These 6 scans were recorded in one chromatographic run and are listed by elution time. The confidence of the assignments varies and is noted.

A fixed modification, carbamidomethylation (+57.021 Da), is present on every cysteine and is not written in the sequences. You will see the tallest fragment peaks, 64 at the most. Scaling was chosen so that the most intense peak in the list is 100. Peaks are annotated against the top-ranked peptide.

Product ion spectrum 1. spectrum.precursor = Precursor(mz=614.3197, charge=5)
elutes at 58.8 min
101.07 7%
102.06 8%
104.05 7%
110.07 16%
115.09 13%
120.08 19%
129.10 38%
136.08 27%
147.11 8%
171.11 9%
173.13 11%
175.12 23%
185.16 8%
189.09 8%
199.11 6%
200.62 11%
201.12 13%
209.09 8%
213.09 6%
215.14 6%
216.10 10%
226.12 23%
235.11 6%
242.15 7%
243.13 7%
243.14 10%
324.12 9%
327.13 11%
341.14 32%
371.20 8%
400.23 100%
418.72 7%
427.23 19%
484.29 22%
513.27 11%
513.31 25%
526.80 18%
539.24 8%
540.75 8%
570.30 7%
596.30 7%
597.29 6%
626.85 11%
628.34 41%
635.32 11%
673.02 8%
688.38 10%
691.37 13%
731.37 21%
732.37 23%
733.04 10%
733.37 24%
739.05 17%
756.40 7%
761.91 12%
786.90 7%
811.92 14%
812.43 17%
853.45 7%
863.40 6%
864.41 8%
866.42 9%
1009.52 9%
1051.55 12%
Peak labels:
175.12: y1 +R
400.23: y3 +PQ
200.62: y3^2
513.31: y4 +L
628.34: y5 +D
756.40: y6 +Q
853.45: y7 +P
427.23: y7^2
1051.55: y9 +PT
243.14: b2 +NK
371.20: b3 +Q
484.29: b4 +L
635.32: b18^3
673.02: b19^3 +I
739.05: b21^3 +PT
418.72: y7-NH3^2
226.12: b2-NH3
171.11: PT-CO internal
173.13: VT-CO internal
199.11: PT internal
201.12: VT internal
213.09: PD internal
242.15: QL internal
341.14: PQD internal
539.24: PTPQD internal
101.07: immonium Q
102.06: immonium E
110.07: immonium H
Possible peptides:
1) NKQLPTAAPDKTEVTGDHIPTPQDLPQR - 90%
Modifications: none | Calculated monoisotopic mass: 3066.5734 Da | Intensity explained: 52% | Bond coverage: 11 of 27 | Taxon: Homo sapiens | Stretches of unproven order: N1-K2, P5-H18, P20-T21, P26-Q27

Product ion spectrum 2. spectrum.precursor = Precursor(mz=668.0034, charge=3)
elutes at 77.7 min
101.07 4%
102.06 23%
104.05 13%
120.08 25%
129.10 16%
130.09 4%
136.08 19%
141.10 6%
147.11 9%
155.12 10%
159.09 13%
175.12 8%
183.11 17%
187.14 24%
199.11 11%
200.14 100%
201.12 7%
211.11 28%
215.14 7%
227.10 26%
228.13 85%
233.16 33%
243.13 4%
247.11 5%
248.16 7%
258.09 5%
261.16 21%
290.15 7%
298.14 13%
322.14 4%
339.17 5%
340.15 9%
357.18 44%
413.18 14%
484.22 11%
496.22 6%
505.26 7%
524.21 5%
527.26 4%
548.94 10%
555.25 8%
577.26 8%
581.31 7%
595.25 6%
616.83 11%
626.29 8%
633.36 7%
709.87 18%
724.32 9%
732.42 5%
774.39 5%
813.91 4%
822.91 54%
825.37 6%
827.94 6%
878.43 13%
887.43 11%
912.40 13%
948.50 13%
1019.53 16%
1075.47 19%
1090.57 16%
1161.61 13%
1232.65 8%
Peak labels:
147.11: y1 +K
248.16: y2 +T
505.26: y4 +EQ
633.36: y5 +K
732.42: y6 +V
948.50: y8 +SE
1019.53: y9 +A
1090.57: y10 +A
1161.61: y11 +A
581.31: y11^2
1232.65: y12 +A
616.83: y12^2
709.87: y13^2 +W
774.39: y14^2 +E
822.91: y15^2 +P
548.94: y15^3
887.43: y16^2 +E
228.13: b2 +NL
357.18: b3 +E
129.10: y1-H2O
130.09: y1-NH3
813.91: y15-H2O^2
878.43: y16-H2O^2
211.11: b2-NH3
339.17: b3-H2O
340.15: b3-NH3
200.14: a2
199.11: EP-CO internal
215.14: LE-CO internal
227.10: EP internal
243.13: LE internal
413.18: PEW internal
484.22: PEWA internal
555.25: PEWAA internal
626.29: PEWAAA internal
101.07: immonium Q
102.06: immonium E
159.09: immonium W
Possible peptides:
1) NLEPEWAAAASEVKEQTK with an M+1 precursor - 90%
Modifications: none | Calculated monoisotopic mass: 1999.9851 Da | Intensity explained: 69% | Bond coverage: 14 of 17 | Taxon: Homo sapiens | Stretches of unproven order: N1-L2, S11-E12, E15-Q16

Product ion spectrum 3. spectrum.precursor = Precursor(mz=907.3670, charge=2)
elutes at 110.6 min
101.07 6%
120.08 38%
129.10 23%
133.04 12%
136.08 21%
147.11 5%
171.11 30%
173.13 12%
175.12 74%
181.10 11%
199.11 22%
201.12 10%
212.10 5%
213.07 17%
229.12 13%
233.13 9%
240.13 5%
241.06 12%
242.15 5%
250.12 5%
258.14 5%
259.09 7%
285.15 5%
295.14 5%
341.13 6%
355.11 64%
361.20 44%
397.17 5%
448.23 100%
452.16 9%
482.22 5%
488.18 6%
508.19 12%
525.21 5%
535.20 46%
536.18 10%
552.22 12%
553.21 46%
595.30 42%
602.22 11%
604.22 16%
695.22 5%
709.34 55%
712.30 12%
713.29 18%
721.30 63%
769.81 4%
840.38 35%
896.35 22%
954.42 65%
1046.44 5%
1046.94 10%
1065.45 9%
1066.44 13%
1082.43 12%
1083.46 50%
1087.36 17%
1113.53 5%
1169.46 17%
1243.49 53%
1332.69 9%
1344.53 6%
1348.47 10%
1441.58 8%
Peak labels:
175.12: y1 +R
361.20: y2 +W
448.23: y3 +S
595.30: y4 +F
709.34: y5 +N
840.38: y6 +M
954.42: y7 +N
1083.46: y8 +E
1243.49: y9 +C
1344.53: y10 +T
721.30: y11^2 +P
1065.45: y8-H2O
1066.44: y8-NH3
712.30: y11-H2O^2
769.81: y12-NH3^2
355.11: b3-NH3
452.16: b4-NH3
552.22: b5-H2O
553.21: b5-NH3
1087.36: b9-NH3
1348.47: b11-NH3
133.04: a1
171.11: PT-CO internal
181.10: PT-H2O internal
199.11: PT internal
212.10: PN internal
488.18: PTCE internal
602.22: PTCEN internal
120.08: immonium F
Possible peptides:
1) CPNPTCENMNFSWR with an M+1 precursor - 90%
Modifications: only the fixed ones | Calculated monoisotopic mass: 1811.7178 Da | Intensity explained: 71% | Bond coverage: 11 of 13 | Taxon: Homo sapiens | Stretches of unproven order: C1-N3

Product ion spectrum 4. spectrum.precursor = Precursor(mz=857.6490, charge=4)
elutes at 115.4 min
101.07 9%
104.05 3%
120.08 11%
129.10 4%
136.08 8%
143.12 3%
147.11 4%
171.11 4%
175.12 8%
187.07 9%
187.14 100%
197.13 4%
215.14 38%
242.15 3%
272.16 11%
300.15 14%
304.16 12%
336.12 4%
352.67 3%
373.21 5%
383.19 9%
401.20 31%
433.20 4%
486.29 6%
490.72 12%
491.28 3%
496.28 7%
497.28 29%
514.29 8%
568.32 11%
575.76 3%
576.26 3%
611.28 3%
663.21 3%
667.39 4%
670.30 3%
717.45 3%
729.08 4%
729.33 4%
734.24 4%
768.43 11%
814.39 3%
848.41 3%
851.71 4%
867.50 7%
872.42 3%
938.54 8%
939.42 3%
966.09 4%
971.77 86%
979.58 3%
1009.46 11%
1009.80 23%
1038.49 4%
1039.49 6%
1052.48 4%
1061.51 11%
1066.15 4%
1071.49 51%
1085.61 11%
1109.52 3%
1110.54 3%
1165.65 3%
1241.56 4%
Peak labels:
175.12: y1 +R
304.16: y2 +E
433.20: y3 +E
352.67: y5^2 +RD
490.72: y7^2 +FE
670.30: y10^2 +LMD
939.42: y23^3
971.77: y24^3 +P
1009.46: y25^3 +I
1052.48: y26^3 +E
1071.49: y27^3 +G
215.14: b2 +TL
272.16: b3 +G
401.20: b4 +E
514.29: b5 +I
197.13: b2-H2O
383.19: b4-H2O
496.28: b5-H2O
187.14: a2
373.21: a4
486.29: a5
143.12: LG-CO internal
171.11: LG internal
187.07: GE internal
242.15: GLA internal
300.15: LGE internal
101.07: immonium Q
104.05: immonium M
120.08: immonium F
136.08: immonium Y
1009.80: y25^3 M+1
Possible peptides:
1) TLGEIPTYGLAGNREEQEELMDFERDEER with an M+1 precursor - 85%
Modifications: none | Calculated monoisotopic mass: 3425.5681 Da | Intensity explained: 74% | Bond coverage: 11 of 28 | Taxon: Homo sapiens | Stretches of unproven order: T1-L2, T7-E19, L20-D22, F23-E24, R25-D26

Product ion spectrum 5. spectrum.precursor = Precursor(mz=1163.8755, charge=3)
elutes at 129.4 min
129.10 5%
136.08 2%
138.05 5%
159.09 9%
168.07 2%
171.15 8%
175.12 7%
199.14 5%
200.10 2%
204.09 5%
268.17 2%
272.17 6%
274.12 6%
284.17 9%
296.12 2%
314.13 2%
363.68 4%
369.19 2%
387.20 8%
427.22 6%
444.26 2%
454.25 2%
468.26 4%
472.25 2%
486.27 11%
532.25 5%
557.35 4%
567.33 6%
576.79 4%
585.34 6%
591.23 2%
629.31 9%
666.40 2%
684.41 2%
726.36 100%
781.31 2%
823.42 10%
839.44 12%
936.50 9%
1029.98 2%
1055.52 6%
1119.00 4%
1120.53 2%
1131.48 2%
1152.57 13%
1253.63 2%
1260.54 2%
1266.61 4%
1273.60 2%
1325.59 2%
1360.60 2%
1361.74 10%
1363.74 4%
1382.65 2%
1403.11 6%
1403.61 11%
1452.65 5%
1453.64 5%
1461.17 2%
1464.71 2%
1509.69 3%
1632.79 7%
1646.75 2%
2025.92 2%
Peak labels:
175.12: y1 +R
532.25: y4 +PME
629.31: y5 +P
726.36: y6 +P
363.68: y6^2
839.44: y7 +L
1055.52: y9 +SE
1152.57: y10 +P
576.79: y10^2
1266.61: y11 +N
1119.00: y20^2
1403.11: y26^2
199.14: b2 +VV
472.25: b4 +SW
585.34: b5 +L
684.41: b6 +V
1464.71: b14
1632.79: b16 +PA
1325.59: b25^2
268.17: b3-H2O
454.25: b4-H2O
567.33: b5-H2O
666.40: b6-H2O
171.15: a2
444.26: a4
557.35: a5
274.12: SW internal
296.12: PSE-H2O internal
314.13: PSE internal
369.19: SWL-H2O internal
387.20: SWL internal
427.22: PSEL internal
486.27: VSWL internal
591.23: PFCAD internal
159.09: immonium W
1403.61: y26^2 M+1
Possible peptides:
1) VVSWLVSAEGSHPDPAPFCADNPSELPPPMER with an M+1 precursor - 70%
2) VVSWLVSAEGSHPDPAPFCADN[+0.9840]PSELPPPMER - 20%
Taxon: Homo sapiens

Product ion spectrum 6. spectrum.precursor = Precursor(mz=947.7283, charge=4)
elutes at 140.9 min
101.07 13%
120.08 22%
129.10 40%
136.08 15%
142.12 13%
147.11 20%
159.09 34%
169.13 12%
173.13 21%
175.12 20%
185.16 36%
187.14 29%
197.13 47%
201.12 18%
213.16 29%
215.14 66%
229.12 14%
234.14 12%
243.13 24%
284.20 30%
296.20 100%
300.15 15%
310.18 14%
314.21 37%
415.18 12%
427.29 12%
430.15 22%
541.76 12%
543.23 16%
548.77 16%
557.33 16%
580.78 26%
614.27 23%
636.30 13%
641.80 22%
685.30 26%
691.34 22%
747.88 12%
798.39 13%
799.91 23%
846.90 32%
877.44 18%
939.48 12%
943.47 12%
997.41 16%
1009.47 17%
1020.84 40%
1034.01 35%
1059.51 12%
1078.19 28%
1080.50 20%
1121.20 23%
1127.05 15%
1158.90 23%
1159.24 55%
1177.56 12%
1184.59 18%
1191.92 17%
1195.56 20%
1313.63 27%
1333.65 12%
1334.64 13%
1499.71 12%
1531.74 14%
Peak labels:
147.11: y1 +K
234.14: y2 +S
636.30: y5 +CEI
877.44: y7 +LQ
1020.84: y26^3
1078.19: y28^3 +GD
1121.20: y29^3 +E
1158.90: y30^3 +L
1191.92: y31^3 +V
215.14: b2 +LT
314.21: b3 +V
427.29: b4 +L
129.10: y1-H2O
197.13: b2-H2O
296.20: b3-H2O
187.14: a2
943.47: precursor-NH3^4
300.15: LEG internal
415.18: LEGD internal
101.07: immonium Q
120.08: immonium F
136.08: immonium Y
1159.24: y30^3 M+1
Possible peptides:
1) LTVLEGDPYFTGKLQDYTGVEKDEVILQCEISK - 90%
Modifications: only the fixed ones | Calculated monoisotopic mass: 3786.8914 Da | Intensity explained: 45% | Bond coverage: 9 of 32 | Taxon: Homo sapiens | Stretches of unproven order: L1-T2, G6-D7, P8-I26, L27-Q28, C29-I31

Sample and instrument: organism=Homo sapiens. Proteins were proteolysed with trypsin. Peptides were fragmented with HCD.